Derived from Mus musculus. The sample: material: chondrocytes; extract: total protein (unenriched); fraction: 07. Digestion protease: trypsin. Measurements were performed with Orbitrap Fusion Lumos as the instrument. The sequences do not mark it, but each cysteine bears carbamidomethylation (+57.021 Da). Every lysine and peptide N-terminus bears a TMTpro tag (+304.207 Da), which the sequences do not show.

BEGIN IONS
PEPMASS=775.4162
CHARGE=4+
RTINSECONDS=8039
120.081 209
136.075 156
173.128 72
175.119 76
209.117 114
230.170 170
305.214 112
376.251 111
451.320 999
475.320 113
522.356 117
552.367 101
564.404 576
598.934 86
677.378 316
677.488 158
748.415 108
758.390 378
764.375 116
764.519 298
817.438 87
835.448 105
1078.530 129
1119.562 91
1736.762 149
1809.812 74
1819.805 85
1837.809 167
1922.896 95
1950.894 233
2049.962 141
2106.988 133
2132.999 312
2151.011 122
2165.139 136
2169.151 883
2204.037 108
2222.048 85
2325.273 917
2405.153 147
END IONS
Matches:
* AVSDASAGDYGSAIETLVTAISLIK and a calcium ion in place of two protons (+37.947 Da), position not fixed by the fragments [0.90]
Protein: Cleavage and polyadenylation specificity factor subunit 6 (Cpsf6, Q6NVF9)
Taxon: Mus musculus
Assigned peaks: 451.320 y1 +K | 564.404 y2 +I | 677.488 y3 +L | 764.519 y4 +S | 376.251 b1 +A | 475.320 b2 +V | 677.378 b4 +SD | 748.415 b5 +A | 835.448 b6 +S | 1078.530 b9 +AGD | 1736.762 b15 | 1837.809 b16 +T | 1950.894 b17 +L | 2049.962 b18 +V | 2151.011 b19 +T | 2222.048 b20 +A | 817.438 b6-18 | 1819.805 b16-18 | 2132.999 b19-18 | 2204.037 b20-18 | 1809.812 a16 | 1922.896 a17 | 136.075 imm(Y) | 305.214 cleaved tag